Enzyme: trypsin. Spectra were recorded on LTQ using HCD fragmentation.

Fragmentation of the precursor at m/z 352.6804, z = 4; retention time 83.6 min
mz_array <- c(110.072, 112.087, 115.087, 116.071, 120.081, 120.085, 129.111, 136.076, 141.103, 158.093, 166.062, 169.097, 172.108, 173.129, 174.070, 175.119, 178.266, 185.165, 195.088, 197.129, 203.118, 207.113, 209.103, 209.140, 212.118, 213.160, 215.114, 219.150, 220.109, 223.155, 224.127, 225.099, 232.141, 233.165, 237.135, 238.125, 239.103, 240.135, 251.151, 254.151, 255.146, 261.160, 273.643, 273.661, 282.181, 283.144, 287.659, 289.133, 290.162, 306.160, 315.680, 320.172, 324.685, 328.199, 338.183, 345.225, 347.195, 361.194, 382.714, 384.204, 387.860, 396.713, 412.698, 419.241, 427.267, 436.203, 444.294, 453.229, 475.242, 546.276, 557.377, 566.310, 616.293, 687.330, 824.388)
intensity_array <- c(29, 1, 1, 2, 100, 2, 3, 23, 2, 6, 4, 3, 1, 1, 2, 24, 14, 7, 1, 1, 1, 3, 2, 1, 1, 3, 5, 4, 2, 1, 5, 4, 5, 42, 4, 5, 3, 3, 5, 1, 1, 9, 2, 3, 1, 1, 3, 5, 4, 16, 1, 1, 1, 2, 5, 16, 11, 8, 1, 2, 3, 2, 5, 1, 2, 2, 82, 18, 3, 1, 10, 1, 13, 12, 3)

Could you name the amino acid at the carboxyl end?
Residue: arginine (R).

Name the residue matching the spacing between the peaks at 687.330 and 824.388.
Gap of 137.058 observed, consistent with residue mass 137.059 for histidine (H).

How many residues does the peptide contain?
Residue count: 11.

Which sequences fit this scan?
FVHSLHAYFMR
Conf.: firm, 99%
Other possibilities: none

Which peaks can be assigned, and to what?
y1+ 175.119 | y2+ 306.160 | y3+ 453.229 | y4+ 616.293 | y5+ 687.330 | y6+ 824.388 | y6++ 412.698 | y9+++ 387.860 | b3+ 384.204 | b6++ 361.194 | b7++ 396.713 | y1-NH3+ 158.093 | y2-NH3+ 289.133 | y3-NH3+ 436.203 | b5-H2O+ 566.310 | a2+ 219.150 | int. HA 209.103 | int. VH-CO 209.140 | int. LH-CO 223.155 | int. HS 225.099 | int. VH 237.135 | int. LH 251.151 | int. HSL-H2O 320.172 | int. HSL 338.183 | int. HSLH 475.242 | imm. H 110.072 | imm. R-NH3 112.087 | imm. F 120.081 | imm. Y 136.076